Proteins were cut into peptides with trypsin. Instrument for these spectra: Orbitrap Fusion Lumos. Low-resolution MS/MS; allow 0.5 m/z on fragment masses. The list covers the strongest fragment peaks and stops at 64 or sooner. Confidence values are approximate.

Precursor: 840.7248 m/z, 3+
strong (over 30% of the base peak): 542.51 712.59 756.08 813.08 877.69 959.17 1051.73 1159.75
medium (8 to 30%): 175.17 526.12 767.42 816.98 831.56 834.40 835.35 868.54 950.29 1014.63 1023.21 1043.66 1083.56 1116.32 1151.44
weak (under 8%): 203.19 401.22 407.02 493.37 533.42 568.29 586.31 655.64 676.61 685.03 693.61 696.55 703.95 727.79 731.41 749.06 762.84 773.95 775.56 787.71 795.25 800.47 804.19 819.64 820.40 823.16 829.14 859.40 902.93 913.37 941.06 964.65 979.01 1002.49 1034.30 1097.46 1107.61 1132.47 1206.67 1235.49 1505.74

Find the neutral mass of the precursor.
The calculation (m/z − 1.00728) × 3 returns 2519.153 Da.

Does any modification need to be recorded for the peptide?
No, nothing to report.

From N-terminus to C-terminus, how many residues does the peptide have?
Length: 23 residues.

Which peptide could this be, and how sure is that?
TTSEGQYENSPQDPSSPRSPTVR [near certain]

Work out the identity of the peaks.
y1 = 175.17, b2 = 203.19, b4-H2O = 401.22, y7(2+) = 407.02, y15(3+) or y10(2+) = 542.51, b6-H2O = 586.31, y13(2+) = 712.59, y14(2+) = 756.08, b7 = 767.42, y15(2+) = 813.08, y16-H2O(2+) or a8 = 868.54, y16(2+) = 877.69, y17-H2O(2+) or y17-NH3(2+) = 950.29, y17(2+) = 959.17, y18(2+) = 1023.21, y19(2+) = 1051.73, y10 = 1083.56, b10 = 1097.46, y20(2+) = 1116.32, y21(2+) = 1159.75

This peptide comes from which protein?
Tensin-1 isoform X1 (TNS1, A0A6J0UJ78), residues 1119 to 1141.

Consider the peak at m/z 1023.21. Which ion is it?
The identity of the m/z 1023.21 peak is y18(2+): the last 18 residues (QYENSPQDPSSPRSPTVR), charge 2+.

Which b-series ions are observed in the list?
b2, b7 and b10.